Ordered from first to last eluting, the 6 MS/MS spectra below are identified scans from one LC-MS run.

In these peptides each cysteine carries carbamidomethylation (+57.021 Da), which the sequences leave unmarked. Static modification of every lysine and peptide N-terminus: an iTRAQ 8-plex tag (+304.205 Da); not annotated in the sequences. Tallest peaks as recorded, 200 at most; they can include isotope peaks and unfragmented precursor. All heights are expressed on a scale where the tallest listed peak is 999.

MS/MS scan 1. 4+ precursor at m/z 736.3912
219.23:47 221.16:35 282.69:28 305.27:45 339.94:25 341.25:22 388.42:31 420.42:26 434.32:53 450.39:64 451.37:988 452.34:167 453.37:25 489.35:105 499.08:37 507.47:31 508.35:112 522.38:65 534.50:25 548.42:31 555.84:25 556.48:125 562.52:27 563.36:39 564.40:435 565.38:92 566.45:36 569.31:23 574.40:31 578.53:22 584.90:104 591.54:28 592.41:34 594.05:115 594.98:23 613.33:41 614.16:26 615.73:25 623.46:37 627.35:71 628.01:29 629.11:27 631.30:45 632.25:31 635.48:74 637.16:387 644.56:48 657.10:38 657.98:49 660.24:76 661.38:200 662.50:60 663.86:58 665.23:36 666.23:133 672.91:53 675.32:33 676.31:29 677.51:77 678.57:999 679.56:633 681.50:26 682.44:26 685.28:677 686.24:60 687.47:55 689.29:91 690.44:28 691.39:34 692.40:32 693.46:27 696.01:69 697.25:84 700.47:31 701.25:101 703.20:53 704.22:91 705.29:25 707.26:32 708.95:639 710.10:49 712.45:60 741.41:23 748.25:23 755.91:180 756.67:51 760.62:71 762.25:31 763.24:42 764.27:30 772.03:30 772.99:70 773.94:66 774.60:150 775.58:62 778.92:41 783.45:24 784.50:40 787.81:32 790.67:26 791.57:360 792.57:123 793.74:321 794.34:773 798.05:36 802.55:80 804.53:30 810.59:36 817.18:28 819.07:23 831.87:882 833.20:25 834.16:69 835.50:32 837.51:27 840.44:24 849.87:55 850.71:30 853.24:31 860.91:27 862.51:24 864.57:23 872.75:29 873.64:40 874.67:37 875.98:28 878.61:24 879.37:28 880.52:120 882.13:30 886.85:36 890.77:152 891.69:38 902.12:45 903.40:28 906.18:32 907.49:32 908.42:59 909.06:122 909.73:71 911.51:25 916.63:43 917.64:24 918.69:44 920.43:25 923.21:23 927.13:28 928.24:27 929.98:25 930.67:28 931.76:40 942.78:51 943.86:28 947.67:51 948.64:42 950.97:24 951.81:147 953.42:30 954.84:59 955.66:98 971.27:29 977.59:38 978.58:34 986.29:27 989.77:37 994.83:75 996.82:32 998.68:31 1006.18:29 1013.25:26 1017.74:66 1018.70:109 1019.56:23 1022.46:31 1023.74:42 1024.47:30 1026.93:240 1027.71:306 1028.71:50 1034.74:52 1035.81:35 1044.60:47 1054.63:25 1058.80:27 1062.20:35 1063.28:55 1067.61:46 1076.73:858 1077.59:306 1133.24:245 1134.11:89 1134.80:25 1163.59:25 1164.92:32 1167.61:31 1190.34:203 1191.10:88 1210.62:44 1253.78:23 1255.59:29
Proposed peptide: TREGNDLYHEM(+15.99)IESGVINLK
Match probability: 99%
Competing matches: none
Elemental formula: C113[13C]14H208N34[15N]2O41S | Calculated monoisotopic mass: 2941.5429 Da | Bonds covered: 12 of 19 | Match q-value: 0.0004 | Precursor neutral mass: 2941.536 Da | Residues whose order the peaks leave open: T1-N5, L7-Y8, H9-M11
Explained peaks:
mz,ion
678.57,y3
451.37,y1
831.87,b19+++
1076.73,b16++
685.28,b15+++
564.40,y2
637.16,b13+++
791.57,y4
793.74,b18+++
1133.24,b17++
1026.93,b15++
1190.34,b18++
661.38,y3-NH3
755.91,b17+++
452.34,y1 M+1
890.77,b12++ or y5
774.60,y4-NH3
666.23,b14+++
556.48,b11+++
792.57,y4 M+1
594.05,b12+++
489.35,b6++
565.38,y2 M+1
775.58,y4-NH3 M+1
662.50,y3-NH3 M+1
1034.74,y7
947.67,y6
977.59,b6
1035.81,y7 M+1
862.51,b5
1253.78,b8

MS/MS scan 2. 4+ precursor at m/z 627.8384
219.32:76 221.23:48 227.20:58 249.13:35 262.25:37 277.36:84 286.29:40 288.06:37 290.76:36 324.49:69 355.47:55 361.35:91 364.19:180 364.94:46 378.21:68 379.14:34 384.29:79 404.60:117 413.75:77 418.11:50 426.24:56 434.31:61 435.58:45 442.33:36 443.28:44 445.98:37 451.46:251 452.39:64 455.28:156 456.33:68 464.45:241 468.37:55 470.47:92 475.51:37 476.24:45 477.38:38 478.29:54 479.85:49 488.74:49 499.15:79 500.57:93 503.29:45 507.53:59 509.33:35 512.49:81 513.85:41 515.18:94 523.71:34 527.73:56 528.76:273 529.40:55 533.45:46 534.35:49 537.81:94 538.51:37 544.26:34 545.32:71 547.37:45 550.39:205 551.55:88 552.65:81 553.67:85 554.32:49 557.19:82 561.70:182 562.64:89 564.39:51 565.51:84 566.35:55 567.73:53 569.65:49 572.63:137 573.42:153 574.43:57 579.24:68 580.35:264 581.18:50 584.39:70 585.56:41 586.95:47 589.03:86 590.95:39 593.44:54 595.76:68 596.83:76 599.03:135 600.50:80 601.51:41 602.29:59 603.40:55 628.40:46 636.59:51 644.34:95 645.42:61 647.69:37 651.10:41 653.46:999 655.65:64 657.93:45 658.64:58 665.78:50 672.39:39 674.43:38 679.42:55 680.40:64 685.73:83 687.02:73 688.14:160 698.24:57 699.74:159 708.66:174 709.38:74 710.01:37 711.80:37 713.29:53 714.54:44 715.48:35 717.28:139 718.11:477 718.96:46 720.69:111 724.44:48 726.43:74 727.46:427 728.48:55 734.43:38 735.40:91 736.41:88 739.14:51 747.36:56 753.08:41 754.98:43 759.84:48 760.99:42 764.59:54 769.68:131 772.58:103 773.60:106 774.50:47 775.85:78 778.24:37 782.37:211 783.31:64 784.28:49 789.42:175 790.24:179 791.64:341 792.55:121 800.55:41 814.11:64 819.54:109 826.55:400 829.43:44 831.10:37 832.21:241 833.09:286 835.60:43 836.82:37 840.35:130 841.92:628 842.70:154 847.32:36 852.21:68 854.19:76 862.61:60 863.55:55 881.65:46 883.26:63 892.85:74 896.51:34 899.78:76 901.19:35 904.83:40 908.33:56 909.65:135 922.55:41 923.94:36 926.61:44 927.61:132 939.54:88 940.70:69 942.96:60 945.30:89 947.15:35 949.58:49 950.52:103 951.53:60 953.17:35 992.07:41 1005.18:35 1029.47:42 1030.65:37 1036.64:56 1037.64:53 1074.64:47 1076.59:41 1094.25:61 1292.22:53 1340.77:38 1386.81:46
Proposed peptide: GFAFVTFESPADAKDAAR
Match probability: 90%
Competing matches: none
Elemental formula: C100[13C]14H174N28[15N]2O33 | Calculated monoisotopic mass: 2507.3270 Da | Bonds covered: 7 of 17 | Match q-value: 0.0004 | Precursor neutral mass: 2507.324 Da | Residues whose order the peaks leave open: G1-F2, S9-R18
Explained peaks:
mz,ion
653.46,y10++
841.92,y13++
718.11,y11++
727.46,b4
826.55,b5
791.64,y12++
580.35,b3
927.61,b6
728.48,b4 M+1
581.18,b3 M+1
1074.64,b7
509.33,b2

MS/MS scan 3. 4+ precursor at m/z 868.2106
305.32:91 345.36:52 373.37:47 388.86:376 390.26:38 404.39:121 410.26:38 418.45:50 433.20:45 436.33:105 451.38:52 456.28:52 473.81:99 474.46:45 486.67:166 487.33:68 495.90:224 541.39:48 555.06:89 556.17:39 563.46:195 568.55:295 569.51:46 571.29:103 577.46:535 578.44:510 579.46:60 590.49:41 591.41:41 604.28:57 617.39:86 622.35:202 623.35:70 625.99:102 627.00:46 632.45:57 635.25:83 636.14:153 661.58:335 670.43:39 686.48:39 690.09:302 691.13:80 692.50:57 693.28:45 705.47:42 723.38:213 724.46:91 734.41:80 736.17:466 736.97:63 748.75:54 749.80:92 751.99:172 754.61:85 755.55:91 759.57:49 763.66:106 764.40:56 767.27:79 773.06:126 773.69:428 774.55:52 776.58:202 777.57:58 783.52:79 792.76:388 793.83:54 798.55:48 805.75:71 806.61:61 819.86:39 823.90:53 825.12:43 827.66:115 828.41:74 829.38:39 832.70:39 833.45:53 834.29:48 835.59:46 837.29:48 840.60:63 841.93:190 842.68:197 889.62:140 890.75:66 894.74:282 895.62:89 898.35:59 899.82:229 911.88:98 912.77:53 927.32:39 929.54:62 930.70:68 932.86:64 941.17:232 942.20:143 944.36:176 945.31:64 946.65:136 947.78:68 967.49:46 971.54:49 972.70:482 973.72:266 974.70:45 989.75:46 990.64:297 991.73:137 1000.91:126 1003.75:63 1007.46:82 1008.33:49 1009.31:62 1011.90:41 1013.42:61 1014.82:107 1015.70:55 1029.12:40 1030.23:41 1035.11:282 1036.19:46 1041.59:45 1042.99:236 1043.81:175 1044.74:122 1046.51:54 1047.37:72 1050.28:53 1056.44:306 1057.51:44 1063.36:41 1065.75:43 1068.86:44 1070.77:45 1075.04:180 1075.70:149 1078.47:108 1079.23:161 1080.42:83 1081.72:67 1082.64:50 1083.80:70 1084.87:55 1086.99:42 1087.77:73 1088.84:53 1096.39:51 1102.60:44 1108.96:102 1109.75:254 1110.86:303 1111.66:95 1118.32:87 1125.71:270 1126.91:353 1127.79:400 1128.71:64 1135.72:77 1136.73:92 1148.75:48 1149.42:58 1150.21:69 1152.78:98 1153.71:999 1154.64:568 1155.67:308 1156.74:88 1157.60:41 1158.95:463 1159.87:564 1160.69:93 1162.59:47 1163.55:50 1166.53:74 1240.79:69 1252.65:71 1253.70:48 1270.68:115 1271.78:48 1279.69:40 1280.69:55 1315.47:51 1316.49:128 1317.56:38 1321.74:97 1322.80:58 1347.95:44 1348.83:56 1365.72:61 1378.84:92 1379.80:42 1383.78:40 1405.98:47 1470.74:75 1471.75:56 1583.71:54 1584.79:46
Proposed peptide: VRTDITYPAGFM(+15.99)DVISIDKTGENFR
Match probability: 99%
Competing matches: none
Elemental formula: C140[13C]14H245N39[15N]2O47S | Calculated monoisotopic mass: 3468.8173 Da | Bonds covered: 18 of 24 | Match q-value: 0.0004 | Precursor neutral mass: 3468.813 Da | Residues whose order the peaks leave open: R2-D4, D18-K19, G21-E22, N23-R25
Explained peaks:
mz,ion
1153.71,b7
1154.64,b7 M+1
577.46,b7++
972.70,b6-H2O or y14++
736.17,y10++
1158.95,y18++
792.76,y11++
388.86,b4++
661.58,b3 or b9++
1110.86,y17++
690.09,b10++
990.64,b6
1035.11,b16-H2O++
894.74,b13++
1125.71,a7
899.82,y13++
495.90,b6++
723.38,y6
622.35,y5
776.58,b4
841.93,y12++
1075.04,y16++
636.14,y8++
889.62,b5
991.73,b6 M+1
1000.91,b15++
404.39,b1
1270.68,y8
763.66,b11++
436.33,y3
625.99,b8++
1321.74,b9
1378.84,b10
1136.73,b7-NH3
724.46,y6 M+1
1470.74,y10
623.35,y5 M+1
890.75,b5 M+1
777.57,b4 M+1
1322.80,b9 M+1
1471.75,y10 M+1
1271.78,y8 M+1
1379.80,b10 M+1
1383.78,y9

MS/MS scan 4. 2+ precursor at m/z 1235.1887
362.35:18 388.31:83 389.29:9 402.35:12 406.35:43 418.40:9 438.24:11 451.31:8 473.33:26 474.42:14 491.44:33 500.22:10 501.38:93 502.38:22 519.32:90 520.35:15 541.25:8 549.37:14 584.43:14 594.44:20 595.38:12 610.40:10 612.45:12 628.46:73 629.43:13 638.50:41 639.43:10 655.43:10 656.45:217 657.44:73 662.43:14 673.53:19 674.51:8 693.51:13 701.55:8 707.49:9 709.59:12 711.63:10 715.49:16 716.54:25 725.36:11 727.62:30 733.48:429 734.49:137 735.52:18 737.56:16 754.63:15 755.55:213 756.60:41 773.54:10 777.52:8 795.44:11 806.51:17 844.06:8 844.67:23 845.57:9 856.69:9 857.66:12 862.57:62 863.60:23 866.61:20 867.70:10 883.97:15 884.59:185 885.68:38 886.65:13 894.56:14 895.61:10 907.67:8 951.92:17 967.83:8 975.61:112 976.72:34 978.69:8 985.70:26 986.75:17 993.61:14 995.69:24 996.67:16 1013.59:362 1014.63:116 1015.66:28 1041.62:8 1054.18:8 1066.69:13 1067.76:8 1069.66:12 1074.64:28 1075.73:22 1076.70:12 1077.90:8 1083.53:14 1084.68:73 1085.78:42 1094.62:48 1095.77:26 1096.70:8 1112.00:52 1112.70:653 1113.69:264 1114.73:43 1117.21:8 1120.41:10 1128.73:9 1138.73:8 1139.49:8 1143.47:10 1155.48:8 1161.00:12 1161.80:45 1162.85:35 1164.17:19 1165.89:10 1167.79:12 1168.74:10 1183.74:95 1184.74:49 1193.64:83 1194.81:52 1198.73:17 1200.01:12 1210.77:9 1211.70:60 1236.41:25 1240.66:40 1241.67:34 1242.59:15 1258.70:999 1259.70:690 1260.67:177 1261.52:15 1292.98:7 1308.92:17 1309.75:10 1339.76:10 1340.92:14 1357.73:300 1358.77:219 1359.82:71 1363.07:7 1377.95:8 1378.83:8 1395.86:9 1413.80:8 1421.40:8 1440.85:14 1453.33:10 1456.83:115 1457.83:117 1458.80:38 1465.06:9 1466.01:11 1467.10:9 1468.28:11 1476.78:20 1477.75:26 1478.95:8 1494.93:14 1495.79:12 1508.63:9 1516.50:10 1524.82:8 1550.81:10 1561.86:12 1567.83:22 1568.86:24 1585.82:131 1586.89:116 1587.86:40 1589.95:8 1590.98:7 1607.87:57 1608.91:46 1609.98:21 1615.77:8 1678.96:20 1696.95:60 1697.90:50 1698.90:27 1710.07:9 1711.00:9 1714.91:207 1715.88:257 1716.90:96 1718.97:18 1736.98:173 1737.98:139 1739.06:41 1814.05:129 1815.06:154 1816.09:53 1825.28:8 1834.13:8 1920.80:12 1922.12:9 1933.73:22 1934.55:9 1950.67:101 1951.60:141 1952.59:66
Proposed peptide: TLHVEEVVPSVIEPSFGLGR
Match probability: 99%
Competing matches: none
Elemental formula: C105[13C]7H181N28[15N]O33 | Calculated monoisotopic mass: 2468.3582 Da | Bonds covered: 13 of 19 | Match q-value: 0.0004 | Precursor neutral mass: 2468.363 Da | Residues whose order the peaks leave open: P14-R20
Explained peaks:
mz,ion
1258.70,y12
1259.70,y12 M+1
1112.70,b7
733.48,y7
1013.59,b6
1357.73,y13
1113.69,b7 M+1
1715.88,y16 M+1
1358.77,y13 M+1
656.45,b3
755.55,b4
1714.91,y16
884.59,b5
1736.98,b13
1815.06,y17 M+1
1737.98,b13 M+1
734.49,y7 M+1
1585.82,y15
1814.05,y17
1457.83,y14 M+1
1014.63,b6 M+1
1586.89,y15 M+1
1456.83,y14
975.61,y9
1183.74,a8
501.38,b2-H2O
519.32,b2
1193.64,b8-H2O
628.46,a3
1084.68,a7
657.44,b3 M+1
862.57,y8
1696.95,y16-H2O
1211.70,b8
1607.87,b12
1194.81,b8-H2O M+1
1094.62,b7-H2O
1608.91,b12 M+1
1161.80,y11
406.35,b1
756.60,b4 M+1
638.50,b3-H2O
1240.66,y12-H2O
885.68,b5 M+1
1162.85,y11 M+1
976.72,y9 M+1
491.44,a2
727.62,a4
1074.64,y10
1095.77,b7-H2O M+1
985.70,a6
1568.86,y15-NH3
995.69,b6-H2O
863.60,y8 M+1
1567.83,y15-H2O
1075.73,y10 M+1
1476.78,b11-H2O
866.61,b5-H2O
996.67,b6-H2O M+1
520.35,b2 M+1
867.70,b5-H2O M+1
639.43,b3-H2O M+1

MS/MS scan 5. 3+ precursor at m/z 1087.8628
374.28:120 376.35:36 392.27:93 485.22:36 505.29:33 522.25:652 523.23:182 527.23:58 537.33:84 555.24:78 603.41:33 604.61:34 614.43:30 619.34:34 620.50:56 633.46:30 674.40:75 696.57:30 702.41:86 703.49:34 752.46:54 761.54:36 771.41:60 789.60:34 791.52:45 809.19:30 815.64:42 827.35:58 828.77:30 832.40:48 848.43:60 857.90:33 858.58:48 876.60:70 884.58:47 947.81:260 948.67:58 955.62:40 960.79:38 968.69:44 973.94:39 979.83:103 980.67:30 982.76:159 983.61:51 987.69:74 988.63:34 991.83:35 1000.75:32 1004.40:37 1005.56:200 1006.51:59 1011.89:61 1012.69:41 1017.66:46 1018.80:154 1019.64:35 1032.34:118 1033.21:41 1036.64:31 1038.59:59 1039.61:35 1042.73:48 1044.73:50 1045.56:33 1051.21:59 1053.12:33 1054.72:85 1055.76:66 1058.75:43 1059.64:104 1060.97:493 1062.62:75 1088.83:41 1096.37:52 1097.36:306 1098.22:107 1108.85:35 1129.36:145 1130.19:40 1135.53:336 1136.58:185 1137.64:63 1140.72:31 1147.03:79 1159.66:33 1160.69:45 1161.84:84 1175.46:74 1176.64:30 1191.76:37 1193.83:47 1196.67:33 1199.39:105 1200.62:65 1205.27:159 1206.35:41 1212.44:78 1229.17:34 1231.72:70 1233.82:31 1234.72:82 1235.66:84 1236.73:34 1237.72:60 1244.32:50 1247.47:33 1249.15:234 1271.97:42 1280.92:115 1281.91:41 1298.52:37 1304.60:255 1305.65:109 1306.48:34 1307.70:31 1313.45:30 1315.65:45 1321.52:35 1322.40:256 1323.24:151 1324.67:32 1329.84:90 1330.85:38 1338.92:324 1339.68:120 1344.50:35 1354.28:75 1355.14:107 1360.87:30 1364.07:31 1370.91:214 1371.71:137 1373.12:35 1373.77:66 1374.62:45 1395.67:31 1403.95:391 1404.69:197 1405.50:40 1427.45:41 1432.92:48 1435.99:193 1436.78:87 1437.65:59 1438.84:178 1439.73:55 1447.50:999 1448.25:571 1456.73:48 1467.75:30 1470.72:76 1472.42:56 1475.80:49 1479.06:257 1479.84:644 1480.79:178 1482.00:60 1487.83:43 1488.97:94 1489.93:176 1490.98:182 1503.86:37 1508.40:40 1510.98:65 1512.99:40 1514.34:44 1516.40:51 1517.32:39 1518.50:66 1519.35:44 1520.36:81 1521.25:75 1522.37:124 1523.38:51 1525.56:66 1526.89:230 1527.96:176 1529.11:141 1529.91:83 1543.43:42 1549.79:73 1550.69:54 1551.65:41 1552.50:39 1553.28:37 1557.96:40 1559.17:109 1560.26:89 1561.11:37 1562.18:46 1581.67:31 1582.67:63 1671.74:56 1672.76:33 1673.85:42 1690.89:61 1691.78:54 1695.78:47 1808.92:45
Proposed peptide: SYFSSEGIEYNIIRVPM(+15.99)ASCDFSIR
Match probability: 90%
Competing matches: none
Elemental formula: C137[13C]7H221N36[15N]O45S2 | Calculated monoisotopic mass: 3260.5789 Da | Bonds covered: 11 of 24 | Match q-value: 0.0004 | Precursor neutral mass: 3260.567 Da | Residues whose order the peaks leave open: S4-E6, I8-E9, I12-R14, P16-D21, F22-R25
Explained peaks:
mz,ion
522.25,y4
1304.60,b9
1370.91,b21++
1005.56,b6
1435.99,y24++
523.23,y4 M+1
982.76,b14++
1129.36,y19++
1032.34,b15++
1280.92,y22++
1305.65,b9 M+1
1199.39,y10
979.83,y16++
392.27,b1
702.41,b3
537.33,b2-H2O
555.24,b2
1062.62,b7
1006.51,b6 M+1
1298.52,y11
703.49,b3 M+1
1581.67,b11
1467.75,b10

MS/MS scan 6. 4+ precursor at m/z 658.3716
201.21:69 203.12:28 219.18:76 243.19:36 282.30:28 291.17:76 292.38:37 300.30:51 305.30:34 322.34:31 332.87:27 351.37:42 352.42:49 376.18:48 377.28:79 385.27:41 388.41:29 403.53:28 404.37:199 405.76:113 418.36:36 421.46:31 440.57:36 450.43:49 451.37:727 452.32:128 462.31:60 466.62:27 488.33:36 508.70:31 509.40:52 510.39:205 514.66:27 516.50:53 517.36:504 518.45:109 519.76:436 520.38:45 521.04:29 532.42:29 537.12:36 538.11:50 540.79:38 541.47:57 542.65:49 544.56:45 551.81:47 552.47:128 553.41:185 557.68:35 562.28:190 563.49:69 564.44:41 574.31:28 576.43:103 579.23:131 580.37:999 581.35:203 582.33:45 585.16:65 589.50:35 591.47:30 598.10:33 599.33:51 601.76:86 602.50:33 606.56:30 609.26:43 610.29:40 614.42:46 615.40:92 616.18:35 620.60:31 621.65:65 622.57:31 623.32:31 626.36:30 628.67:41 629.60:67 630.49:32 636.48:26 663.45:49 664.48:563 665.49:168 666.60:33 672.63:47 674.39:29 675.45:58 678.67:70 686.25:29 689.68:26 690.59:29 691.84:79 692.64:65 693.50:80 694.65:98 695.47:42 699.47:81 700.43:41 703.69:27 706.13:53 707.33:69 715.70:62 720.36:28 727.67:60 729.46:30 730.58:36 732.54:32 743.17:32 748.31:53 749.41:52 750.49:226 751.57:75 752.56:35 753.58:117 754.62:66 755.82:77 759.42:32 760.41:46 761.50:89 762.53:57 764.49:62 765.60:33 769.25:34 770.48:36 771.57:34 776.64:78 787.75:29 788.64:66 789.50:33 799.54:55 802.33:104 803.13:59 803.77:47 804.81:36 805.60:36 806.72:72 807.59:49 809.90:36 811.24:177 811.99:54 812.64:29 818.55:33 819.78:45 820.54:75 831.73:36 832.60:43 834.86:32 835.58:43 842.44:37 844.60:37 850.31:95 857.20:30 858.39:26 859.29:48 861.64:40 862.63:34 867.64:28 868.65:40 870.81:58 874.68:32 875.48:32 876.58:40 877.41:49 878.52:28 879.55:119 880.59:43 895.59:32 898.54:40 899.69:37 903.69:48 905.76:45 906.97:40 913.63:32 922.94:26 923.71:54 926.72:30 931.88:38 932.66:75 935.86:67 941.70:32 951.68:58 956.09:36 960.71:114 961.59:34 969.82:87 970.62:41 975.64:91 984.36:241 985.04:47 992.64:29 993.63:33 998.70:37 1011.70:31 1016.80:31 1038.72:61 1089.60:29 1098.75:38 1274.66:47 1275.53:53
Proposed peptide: VLFPGNSTQYNILEGLEK
Match probability: 99%
Competing matches: none
Elemental formula: C106[13C]14H192N28[15N]2O35 | Calculated monoisotopic mass: 2629.4577 Da | Bonds covered: 14 of 17 | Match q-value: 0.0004 | Precursor neutral mass: 2629.457 Da | Residues whose order the peaks leave open: T8-N11
Explained peaks:
mz,ion
580.37,y2
451.37,y1
664.48,b3
517.36,b2
984.36,y15++
750.49,y4
510.39,b7++
581.35,y2 M+1
404.37,b1
553.41,y7++
811.24,b12-H2O++
665.49,b3 M+1
452.32,y1 M+1
879.55,y5
960.71,b15-H2O++
518.45,b2 M+1
850.31,y12++
761.50,b4
969.82,b15++
693.50,y3
751.57,y4 M+1
762.53,b4 M+1
880.59,y5 M+1
818.55,b5
992.64,y6

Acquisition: Species of origin: Rattus rattus. The proteins had been digested by trypsin. The fragmentation method was CID, and the measurements were made on LTQ Orbitrap Velos. Fragments were measured at unit resolution, so match them within 0.5 m/z.